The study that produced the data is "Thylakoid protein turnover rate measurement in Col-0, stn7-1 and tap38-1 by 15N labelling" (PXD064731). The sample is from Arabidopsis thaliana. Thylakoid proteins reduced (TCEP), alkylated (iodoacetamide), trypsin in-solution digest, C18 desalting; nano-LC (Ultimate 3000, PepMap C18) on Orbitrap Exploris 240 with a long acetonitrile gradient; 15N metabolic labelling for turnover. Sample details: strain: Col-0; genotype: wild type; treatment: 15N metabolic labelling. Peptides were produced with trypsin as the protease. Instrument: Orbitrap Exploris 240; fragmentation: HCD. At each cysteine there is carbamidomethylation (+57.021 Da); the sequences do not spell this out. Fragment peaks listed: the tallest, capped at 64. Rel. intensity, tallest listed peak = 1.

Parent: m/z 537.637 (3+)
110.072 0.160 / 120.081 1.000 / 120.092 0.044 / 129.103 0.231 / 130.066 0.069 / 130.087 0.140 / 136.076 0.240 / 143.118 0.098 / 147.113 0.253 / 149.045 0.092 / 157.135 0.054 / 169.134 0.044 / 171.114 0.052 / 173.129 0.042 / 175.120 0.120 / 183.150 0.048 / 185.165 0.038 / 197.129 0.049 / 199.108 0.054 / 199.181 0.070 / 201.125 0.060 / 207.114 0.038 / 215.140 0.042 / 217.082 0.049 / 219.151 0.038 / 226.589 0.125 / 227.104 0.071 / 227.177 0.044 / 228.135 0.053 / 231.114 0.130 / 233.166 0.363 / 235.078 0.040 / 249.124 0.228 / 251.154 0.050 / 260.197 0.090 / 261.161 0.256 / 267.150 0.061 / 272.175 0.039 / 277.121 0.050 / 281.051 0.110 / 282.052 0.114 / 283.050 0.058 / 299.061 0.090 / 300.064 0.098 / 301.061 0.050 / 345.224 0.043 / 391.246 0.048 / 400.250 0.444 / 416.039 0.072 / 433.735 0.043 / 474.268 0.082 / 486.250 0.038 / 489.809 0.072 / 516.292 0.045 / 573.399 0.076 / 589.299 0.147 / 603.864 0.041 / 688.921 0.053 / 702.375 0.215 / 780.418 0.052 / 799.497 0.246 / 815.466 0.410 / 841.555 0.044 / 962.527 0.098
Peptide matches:
#1 M(+15.99)SGLDLHQLNIILK | good, 90%
Mods: oxidation on M1 | Formula: C71H123N19O21S | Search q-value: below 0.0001 | Neutral mass: 1609.889 Da | Order not fixed by the main ion series: M1-S2, G3-L4, D5-L6, Q8-I12
Explained peaks: H immonium at 110.072, y1-H2O at 129.103, y1-NH3 at 130.087, y1 at 147.113, b2 at 235.078, y2 at 260.197, y8^2 at 489.809, y10^2 at 603.864, y12^2 at 688.921, y7 at 841.555
Likely also present: LFLLDEGIR (2+, m/z 538.31): y1 at 175.120, b2 at 261.161, y3 at 345.224, y4 at 474.268, y5 at 589.299, y7 at 815.466, y8 at 962.527